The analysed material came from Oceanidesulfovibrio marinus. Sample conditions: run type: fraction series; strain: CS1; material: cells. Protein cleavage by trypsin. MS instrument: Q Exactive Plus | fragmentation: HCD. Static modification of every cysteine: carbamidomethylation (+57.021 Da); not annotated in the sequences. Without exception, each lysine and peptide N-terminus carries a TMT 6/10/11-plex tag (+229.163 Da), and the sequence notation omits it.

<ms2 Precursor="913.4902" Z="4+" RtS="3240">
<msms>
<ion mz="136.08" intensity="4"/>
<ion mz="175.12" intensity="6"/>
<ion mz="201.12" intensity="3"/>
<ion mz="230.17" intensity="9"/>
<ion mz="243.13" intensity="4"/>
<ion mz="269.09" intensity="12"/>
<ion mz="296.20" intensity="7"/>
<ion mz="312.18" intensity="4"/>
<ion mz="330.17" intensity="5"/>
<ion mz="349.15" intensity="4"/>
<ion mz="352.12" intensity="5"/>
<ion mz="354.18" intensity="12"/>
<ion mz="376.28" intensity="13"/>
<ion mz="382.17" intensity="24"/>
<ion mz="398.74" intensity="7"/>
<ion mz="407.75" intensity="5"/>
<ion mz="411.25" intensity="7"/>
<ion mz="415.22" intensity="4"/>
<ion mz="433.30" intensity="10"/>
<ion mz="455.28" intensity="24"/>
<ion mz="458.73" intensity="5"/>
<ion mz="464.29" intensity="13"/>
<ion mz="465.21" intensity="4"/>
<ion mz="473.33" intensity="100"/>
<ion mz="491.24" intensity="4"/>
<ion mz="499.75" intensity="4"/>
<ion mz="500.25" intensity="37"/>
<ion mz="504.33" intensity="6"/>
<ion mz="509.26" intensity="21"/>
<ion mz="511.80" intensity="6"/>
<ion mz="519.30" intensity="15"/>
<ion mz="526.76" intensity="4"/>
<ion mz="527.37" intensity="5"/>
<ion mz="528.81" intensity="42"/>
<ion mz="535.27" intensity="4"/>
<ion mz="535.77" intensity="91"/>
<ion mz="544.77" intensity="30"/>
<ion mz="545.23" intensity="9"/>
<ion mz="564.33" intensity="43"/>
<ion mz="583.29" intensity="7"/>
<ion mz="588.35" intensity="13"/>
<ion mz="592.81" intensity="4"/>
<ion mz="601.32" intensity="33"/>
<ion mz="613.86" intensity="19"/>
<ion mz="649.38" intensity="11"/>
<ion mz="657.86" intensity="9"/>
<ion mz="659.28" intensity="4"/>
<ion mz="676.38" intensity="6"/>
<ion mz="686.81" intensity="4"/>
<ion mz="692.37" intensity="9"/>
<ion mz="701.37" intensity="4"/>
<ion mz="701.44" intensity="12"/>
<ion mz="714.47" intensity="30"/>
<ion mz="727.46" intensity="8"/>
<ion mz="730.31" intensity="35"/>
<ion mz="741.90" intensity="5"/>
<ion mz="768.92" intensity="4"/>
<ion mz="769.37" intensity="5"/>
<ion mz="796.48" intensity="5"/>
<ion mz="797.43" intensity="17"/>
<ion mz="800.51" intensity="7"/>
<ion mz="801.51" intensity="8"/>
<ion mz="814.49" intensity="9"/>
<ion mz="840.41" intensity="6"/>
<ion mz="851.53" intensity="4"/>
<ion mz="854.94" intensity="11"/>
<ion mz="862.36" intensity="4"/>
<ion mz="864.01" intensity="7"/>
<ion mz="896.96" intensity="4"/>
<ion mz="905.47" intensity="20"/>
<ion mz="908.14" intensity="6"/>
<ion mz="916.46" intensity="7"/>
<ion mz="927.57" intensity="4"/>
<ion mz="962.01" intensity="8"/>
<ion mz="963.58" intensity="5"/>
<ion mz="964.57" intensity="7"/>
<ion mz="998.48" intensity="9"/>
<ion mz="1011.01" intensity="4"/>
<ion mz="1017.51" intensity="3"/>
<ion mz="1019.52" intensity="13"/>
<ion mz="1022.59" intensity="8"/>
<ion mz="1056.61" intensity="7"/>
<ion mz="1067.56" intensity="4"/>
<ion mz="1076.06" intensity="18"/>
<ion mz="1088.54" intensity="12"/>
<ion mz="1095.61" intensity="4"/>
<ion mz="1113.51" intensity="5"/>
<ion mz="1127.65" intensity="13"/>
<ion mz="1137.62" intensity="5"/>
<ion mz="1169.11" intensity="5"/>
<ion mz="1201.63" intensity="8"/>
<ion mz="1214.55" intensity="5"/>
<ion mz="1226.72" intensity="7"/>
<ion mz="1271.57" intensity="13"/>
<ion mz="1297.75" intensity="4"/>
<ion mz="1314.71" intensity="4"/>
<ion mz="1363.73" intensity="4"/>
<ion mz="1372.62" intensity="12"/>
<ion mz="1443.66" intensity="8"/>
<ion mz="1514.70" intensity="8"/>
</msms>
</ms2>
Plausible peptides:
  STTPDGQTALLSVIDITDGNATLDGNHPLAGK: almost certain, 99%
Modified residues: only the fixed ones | Molecular formula: C151[13C]8H262N40[15N]2O55 | Share of listed intensity explained: 23% | Backbone bonds with an ion: 21 of 31 | Taxon: Oceanidesulfovibrio marinus | Measured neutral mass: 3649.932 Da
Peaks accounted for: y5 714.47, y16++ 905.47, y19++ 1076.06, y14++ 797.43, b3 519.30, y18++ 1019.52, y1 376.28, b9 1088.54, y15++ 854.94, y2 433.30, whole tag 230.17, y17++ 962.01, y8 1022.59, b10 1201.63, b7 916.46, y3 504.33, y8++ 511.80, y11++ 676.38, y9 1137.62, int DIT 330.17, y21++ 1169.11, y19-NH3++ 1067.56, y16-NH3++ 896.96, y18-NH3++ 1011.01, y6 851.53, y13++ 768.92, int SVID 415.22, b11 1314.71, b8 1017.51
Apparently also in the isolation window: ALIAESLEAVAATGTDGTAWGDVHR (3+), giving y1 175.12, y2 312.18, y3 411.25, b3 527.37, y5 583.29, b5 727.46, y6 769.37, b6 814.49, y7 840.41, b7 927.57, y9 998.48, b8 1056.61, y10 1113.51, b9 1127.65, y11 1214.55, b10 1226.72, y12 1271.57, b11 1297.75, y13 1372.62, y14 1443.66, y15 1514.70